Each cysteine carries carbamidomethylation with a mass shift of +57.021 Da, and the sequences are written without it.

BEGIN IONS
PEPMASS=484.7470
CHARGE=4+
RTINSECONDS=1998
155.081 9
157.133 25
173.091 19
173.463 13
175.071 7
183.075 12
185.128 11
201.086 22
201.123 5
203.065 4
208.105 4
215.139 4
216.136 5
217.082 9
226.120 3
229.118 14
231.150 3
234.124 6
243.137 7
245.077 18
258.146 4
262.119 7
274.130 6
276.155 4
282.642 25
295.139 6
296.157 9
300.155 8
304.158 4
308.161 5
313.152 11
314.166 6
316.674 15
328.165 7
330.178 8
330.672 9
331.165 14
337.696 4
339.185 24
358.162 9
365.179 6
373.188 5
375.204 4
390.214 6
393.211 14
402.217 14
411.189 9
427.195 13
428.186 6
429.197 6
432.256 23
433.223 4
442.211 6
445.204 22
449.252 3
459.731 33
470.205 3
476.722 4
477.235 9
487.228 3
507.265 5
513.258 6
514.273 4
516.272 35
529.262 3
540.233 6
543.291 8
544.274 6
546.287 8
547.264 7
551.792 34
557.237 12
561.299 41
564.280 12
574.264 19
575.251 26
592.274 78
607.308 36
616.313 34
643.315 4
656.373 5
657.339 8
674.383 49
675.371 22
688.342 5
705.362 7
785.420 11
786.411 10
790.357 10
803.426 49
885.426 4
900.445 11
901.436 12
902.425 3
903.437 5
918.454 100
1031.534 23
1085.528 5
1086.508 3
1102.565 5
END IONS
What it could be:
#1 DSKNFLEALDELEREK (99%)
Mods: none
Calculated mass: 1934.9585 Da
Precursor error: +0.2 ppm
Explained intensity: 73%
Cleavages seen: 13 of 15
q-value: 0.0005
Species: Fusobacterium nucleatum
Order not shown by the fragments: D1-S2, E15-K16
Interpreted peaks:
ion	m/z
internal-AL-CO	157.133
internal-EA-CO	173.091
a(2)	175.071
internal-EA-H2O	183.075
internal-AL	185.128
internal-EA	201.086
internal-LD-CO	201.123
b(2)	203.065
internal-SK	216.136
internal-DE-CO	217.082
internal-LD	229.118
internal-NF-CO	234.124
internal-DE	245.077
y(2)-H2O	258.146
internal-NF	262.119
y(2)	276.155
internal-ALD	300.155
b(3)-H2O	313.152
internal-SKN	330.178
b(3)	331.165
y(5)++	337.696
internal-LDE	358.162
internal-NFL	375.204
internal-KNF	390.214
y(6)-H2O++	393.211
y(6)++	402.217
b(4)-H2O	427.195
internal-EALD	429.197
y(3)	432.256
b(4)	445.204
y(7)++	459.731
y(8)-H2O++	507.265
y(8)++	516.272
y(4)-H2O	543.291
y(4)-NH3	544.274
y(9)++	551.792
y(4)	561.299
a(5)	564.280
b(5)-H2O	574.264
b(5)-NH3	575.251
b(5)	592.274
y(10)-H2O++	607.308
y(10)++	616.313
y(5)-H2O	656.373
y(5)	674.383
b(12)++	688.342
b(6)	705.362
y(6)-H2O	785.420
y(6)	803.426
y(7)-H2O	900.445
y(7)	918.454
y(8)	1031.534
y(9)	1102.565

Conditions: The sample material stems from Fusobacterium nucleatum subsp. nucleatum ATCC 23726. Sample conditions: strain: ATCC 23726. The digesting enzyme was trypsin. Instrument: Orbitrap Fusion (fragmentation by HCD).